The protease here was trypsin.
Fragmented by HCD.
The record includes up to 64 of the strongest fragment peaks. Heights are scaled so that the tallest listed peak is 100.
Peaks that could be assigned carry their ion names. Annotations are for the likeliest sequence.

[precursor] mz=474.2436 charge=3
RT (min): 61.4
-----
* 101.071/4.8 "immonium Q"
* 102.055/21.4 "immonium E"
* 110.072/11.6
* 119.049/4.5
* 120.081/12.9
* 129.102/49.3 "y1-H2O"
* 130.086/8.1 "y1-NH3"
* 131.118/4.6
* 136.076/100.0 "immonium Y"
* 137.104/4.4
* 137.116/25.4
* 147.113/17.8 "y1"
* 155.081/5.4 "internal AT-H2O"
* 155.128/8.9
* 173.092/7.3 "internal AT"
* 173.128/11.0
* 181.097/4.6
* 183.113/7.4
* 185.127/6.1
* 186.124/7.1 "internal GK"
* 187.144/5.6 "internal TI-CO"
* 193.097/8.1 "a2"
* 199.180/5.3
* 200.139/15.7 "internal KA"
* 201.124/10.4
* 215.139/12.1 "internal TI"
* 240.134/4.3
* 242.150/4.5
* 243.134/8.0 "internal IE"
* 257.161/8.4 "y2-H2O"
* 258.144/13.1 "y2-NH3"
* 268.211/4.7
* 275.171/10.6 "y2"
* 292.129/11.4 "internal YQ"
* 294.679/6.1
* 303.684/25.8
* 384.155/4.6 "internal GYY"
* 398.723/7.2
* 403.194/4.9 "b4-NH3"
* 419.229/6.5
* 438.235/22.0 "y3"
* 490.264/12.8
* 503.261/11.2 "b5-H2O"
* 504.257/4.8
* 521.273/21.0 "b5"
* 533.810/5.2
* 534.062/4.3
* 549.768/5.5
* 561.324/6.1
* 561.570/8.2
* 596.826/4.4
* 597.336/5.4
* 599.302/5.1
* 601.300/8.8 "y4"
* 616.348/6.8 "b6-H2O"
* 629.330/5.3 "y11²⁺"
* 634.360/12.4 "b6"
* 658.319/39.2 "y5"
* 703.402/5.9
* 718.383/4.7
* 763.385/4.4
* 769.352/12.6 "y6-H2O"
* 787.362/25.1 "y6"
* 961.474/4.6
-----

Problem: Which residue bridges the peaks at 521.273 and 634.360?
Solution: That is a gap of 113.087, so it matches leucine or isoleucine (L/I) (residue mass 113.084).

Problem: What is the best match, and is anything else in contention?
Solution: YGKATIEGYYQK [0.99]

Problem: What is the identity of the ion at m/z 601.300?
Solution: The peak at m/z 601.300 is assigned to y4, which represents the last 4 residues (YYQK), charge 1+.

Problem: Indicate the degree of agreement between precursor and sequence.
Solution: m/z (calc) = 474.2418; error = +3.9 ppm.

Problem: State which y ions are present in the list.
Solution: y1, y2, y3, y4, y5, y6 and y11.